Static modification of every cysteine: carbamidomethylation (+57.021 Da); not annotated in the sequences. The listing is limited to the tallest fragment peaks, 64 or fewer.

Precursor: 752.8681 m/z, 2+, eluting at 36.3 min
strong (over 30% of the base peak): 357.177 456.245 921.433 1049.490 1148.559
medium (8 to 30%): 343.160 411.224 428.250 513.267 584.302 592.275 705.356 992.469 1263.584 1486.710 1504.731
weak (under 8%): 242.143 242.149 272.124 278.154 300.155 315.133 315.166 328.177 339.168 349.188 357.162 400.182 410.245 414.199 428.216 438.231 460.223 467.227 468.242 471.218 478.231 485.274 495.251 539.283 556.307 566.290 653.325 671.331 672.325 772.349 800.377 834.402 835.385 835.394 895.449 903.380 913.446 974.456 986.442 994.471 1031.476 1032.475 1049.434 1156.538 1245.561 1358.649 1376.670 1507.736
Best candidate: GALDVGASEINEAMK
Confidence in the match: 99%
PTMs: none | Theoretical neutral mass: 1503.7239 Da | Mass error: -1.5 ppm | Backbone bonds with an ion: 12 of 14 | Protein: NADP-dependent malic enzyme (CCNA_02704, A0A0H3CCV7) | Residues: 329-343 | Organism: Caulobacter vibrioides | Residues the ladder does not order: G1-A2, M14-K15
Labelled peaks: 242.149 = b3, 272.124 = internal-DVG, 278.154 = y2, 300.155 = internal-ALD, 315.166 = internal-VGAS, 339.168 = b4-H2O, 343.160 = internal-DVGA, 349.188 = y3, 357.177 = b4, 428.216 = internal-INEA, 428.250 = a5, 438.231 = b5-H2O, 456.245 = b5, 460.223 = y4-H2O, 478.231 = y4, 485.274 = a6, 495.251 = b6-H2O, 513.267 = b6, 556.307 = a7, 566.290 = b7-H2O, 584.302 = b7, 592.275 = y5, 653.325 = b8-H2O, 671.331 = b8, 705.356 = y6, 800.377 = b9, 834.402 = y7, 895.449 = b10-H2O, 921.433 = y8, 974.456 = y9-H2O, 992.469 = y9, 1031.476 = y10-H2O, 1049.490 = y10, 1148.559 = y11, 1156.538 = b12, 1263.584 = y12, 1376.670 = y13, 1504.731 = precursor

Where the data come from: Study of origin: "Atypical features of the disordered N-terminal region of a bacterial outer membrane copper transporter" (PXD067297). Sample organism: Caulobacter vibrioides NA1000. Experimental condition: strain: NA1000; medium: PYE. Digestion: trypsin. Analysis was carried out on timsTOF Pro.